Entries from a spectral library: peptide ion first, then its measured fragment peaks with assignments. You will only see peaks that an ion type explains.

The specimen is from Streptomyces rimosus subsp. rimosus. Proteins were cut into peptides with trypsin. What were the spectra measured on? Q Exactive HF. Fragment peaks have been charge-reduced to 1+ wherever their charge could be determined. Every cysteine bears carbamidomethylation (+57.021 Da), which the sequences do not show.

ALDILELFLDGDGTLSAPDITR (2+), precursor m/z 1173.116
175.1196 26 y1
185.1293 10 b2
201.1239 13 internal-LS
215.1389 7 internal-TL
229.1189 12 internal-LD
243.1340 13 internal-LE
256.1293 8 internal-SAP
276.1681 11 y2
300.1566 53 b3
326.1714 9 internal-PDI
342.2023 16 internal-LDI
356.2198 13 internal-ILE
385.2467 16 a4
389.2518 33 y3
413.2406 39 b4
471.2482 12 internal-DILE
526.3292 14 b5
601.3326 84 y5
627.3732 9 a6
637.3566 10 b6-H2O
655.3702 49 b6
672.3743 38 y6
759.4014 52 y7
768.4548 15 b7
872.4828 18 y8
915.5175 13 b8
1030.5507 93 y10
1184.5979 8 y12-H2O
1202.6075 98 y12
1317.6346 88 y13
1430.7186 83 y14
1577.7848 100 y15
1690.8669 45 y16
1819.9142 30 y17
Probability correct: 0.99